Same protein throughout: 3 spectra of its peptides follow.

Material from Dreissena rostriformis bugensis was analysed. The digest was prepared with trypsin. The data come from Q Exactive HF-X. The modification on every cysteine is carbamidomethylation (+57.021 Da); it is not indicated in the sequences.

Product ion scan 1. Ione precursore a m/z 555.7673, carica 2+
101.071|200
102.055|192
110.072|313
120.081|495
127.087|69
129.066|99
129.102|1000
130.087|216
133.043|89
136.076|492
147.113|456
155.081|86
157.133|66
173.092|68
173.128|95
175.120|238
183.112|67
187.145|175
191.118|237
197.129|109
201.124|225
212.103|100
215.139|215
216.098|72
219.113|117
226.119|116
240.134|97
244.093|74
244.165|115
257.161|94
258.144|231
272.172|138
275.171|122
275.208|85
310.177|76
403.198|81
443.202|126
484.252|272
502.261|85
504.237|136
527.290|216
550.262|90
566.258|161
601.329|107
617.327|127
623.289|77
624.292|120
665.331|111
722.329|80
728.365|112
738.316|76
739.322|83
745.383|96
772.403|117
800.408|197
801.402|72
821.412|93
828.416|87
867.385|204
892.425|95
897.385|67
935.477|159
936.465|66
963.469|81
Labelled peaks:
147.113  y1 +K
275.171  y2 +Q
504.237  y4 +ND
617.327  y5 +L
745.383  y6 +Q
892.425  y7 +M[Oxidation]
963.469  y8 +A
219.113  b2 +FA
129.102  y1-H2O
130.087  y1-NH3
257.161  y2-H2O
258.144  y2-NH3
728.365  y6-NH3
828.416  y7-CH4SO
191.118  a2
101.071  immonium Q
120.081  immonium F
Matches:
  FAM[Oxidation]QLNDQK | 99%

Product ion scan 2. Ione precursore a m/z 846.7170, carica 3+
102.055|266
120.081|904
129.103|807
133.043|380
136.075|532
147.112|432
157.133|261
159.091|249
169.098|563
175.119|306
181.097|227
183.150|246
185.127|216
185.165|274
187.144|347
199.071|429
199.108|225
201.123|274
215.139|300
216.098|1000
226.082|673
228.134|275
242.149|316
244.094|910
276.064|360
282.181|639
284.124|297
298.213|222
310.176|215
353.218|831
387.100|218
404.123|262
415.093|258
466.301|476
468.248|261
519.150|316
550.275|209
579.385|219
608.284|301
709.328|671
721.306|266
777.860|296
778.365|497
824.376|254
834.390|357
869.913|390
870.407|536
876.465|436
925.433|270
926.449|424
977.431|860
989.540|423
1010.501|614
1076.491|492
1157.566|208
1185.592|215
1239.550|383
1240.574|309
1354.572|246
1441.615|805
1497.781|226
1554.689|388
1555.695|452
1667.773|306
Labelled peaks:
175.119  y1 +R
608.284  y5
709.328  y6 +T
977.431  y8 +MH
1076.491  y9 +V
1239.550  y10 +Y
1354.572  y11 +D
1441.615  y12 +S
721.306  y12^2+
1554.689  y13 +L
777.860  y13^2+
1667.773  y14 +L
834.390  y14^2+
869.913  y15^2+ +A
926.449  y16^2+ +L
1010.501  y18^2+ +PA
244.094  b2 +NE
404.123  b3 +C
519.150  b4 +D
226.082  b2-H2O
387.100  b3-NH3
216.098  a2
157.133  internal AL-CO
169.098  internal PA
185.127  internal AL
201.123  internal LS
276.064  internal CD
282.181  internal PAL
284.124  internal DPA
298.213  internal LAL
353.218  internal PALA
466.301  internal PALAL
579.385  internal PALALL
102.055  immonium E
133.043  immonium C(cam)
136.075  immonium Y
778.365  y13^2+ isotope
870.407  y15^2+ isotope
1555.695  y13 isotope
Matches:
  NECDPALALLSDYVMHTSNTMR | 99%

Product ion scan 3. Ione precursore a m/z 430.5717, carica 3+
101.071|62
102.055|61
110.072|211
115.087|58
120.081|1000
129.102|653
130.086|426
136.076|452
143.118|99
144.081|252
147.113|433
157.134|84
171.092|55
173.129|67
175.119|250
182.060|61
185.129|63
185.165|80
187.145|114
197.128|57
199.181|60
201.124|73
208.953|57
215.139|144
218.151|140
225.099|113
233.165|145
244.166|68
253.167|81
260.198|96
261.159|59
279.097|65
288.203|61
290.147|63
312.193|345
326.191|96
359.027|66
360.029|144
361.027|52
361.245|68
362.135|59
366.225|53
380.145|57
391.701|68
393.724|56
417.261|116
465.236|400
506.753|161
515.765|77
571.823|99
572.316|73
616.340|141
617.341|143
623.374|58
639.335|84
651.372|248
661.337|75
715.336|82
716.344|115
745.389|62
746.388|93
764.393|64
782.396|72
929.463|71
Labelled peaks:
147.113  y1 +K
260.198  y2 +L
361.245  y3 +T
639.335  y5 +YD
571.823  y9^2+
261.159  b2 +FL
417.261  b3 +R
651.372  b5 +PH
326.191  b5^2+
929.463  b7 +YD
465.236  b7^2+
129.102  y1-H2O
130.086  y1-NH3
506.753  b8-H2O^2+
233.165  a2
623.374  a5
187.145  internal TL-CO
197.128  internal TL-H2O
215.139  internal TL
279.097  internal YD
362.135  internal YDT-H2O
380.145  internal YDT
110.072  immonium H
120.081  immonium F
136.076  immonium Y
Matches:
  FLRPHYDTLK | 99%

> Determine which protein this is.
RPN1 N-terminal domain-containing protein (DPMN_010339, A0A9D4S0V8, Dreissena polymorpha).

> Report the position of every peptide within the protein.
FLRPHYDTLK (80-89), FAMQLNDQK (250-258), NECDPALALLSDYVMHTSNTMR (439-460).

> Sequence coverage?
Residue count: 41 covered of 665 total (6%).